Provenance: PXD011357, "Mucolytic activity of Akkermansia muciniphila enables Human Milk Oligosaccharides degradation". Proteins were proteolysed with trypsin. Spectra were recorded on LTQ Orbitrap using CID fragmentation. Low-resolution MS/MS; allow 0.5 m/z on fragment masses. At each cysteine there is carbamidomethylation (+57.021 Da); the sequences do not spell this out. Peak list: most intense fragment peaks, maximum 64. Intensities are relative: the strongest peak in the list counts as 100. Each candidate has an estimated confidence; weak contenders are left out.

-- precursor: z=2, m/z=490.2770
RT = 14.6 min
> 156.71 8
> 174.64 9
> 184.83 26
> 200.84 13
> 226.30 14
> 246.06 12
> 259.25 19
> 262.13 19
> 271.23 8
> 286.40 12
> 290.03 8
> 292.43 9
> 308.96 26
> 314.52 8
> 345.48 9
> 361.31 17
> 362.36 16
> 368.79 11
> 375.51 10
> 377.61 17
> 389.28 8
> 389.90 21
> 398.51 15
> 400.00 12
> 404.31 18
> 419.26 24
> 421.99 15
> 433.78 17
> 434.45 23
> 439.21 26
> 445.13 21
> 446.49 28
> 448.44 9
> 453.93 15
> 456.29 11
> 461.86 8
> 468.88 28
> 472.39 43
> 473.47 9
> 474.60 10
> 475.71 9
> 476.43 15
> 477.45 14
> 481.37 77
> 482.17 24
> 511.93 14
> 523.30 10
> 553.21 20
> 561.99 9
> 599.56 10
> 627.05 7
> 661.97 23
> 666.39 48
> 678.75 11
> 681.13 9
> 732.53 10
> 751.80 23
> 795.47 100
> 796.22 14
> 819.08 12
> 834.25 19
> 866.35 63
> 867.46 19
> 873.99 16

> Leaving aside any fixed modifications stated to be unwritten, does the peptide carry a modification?
No, nothing to report.

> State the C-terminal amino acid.
Lysine (K).

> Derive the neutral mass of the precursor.
M = (m/z − 1.00728) × 2 = 978.539 Da.

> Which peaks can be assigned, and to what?
mz,ion
262.13,y2 +DK
553.21,y4 +YK
666.39,y5 +L
795.47,y6 +E
866.35,y7 +A
433.78,y7^2+
481.37,prec-H2O^2+
867.46,y7 iso1

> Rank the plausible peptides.
1. IAELYKDK | 99%

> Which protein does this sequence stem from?
DNA topoisomerase (ATP-hydrolyzing) (Amuc_1286, B2URM6), residues 274 to 281.

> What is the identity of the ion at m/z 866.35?
For m/z 866.35, the assignment is y7: the last 7 residues (AELYKDK), charge 1+.